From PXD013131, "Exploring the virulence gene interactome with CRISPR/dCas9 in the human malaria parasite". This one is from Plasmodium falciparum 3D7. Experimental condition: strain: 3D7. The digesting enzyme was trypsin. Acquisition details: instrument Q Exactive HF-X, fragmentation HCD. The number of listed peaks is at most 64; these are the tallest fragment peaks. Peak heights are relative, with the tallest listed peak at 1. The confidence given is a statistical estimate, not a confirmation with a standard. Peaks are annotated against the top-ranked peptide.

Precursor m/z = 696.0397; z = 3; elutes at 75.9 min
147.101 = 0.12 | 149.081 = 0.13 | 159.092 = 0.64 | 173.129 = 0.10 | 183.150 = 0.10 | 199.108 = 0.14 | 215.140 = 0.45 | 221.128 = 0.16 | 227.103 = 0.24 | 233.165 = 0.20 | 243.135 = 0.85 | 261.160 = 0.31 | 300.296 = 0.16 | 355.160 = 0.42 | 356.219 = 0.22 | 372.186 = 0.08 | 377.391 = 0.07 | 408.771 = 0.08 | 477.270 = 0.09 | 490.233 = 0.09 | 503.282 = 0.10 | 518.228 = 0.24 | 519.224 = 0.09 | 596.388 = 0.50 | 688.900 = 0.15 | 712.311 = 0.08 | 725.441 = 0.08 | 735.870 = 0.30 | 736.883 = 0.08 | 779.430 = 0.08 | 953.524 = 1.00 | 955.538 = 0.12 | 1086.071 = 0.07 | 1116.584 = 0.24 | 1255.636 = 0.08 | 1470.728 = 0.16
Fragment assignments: 596.388 [y5] | 725.441 [y6 +E] | 953.524 [y8 +PM] | 477.270 [y8++] | 1116.584 [y9 +Y] | 1470.728 [y12 +PEQ] | 735.870 [y12++] | 243.135 [b2 +LE] | 356.219 [b3 +L] | 503.282 [b4 +F] | 215.140 [a2] | 199.108 [internal-PE-CO] | 227.103 [internal-PE] | 233.165 [internal-LF-CO] | 261.160 [internal-LF] | 355.160 [internal-PEQ] | 518.228 [internal-PEQY]
Peptide matches:
  LELFLPEQYPMEPPKVR - 99%
Modifications: none; Formula: C98H152N22O26S; Precursor mass error: +0.2 ppm; Matched intensity: 69%; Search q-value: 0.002; Organism: Plasmodium falciparum; Stretches of unproven order: L1-E2, P6-Q8, P10-M11, P13-R17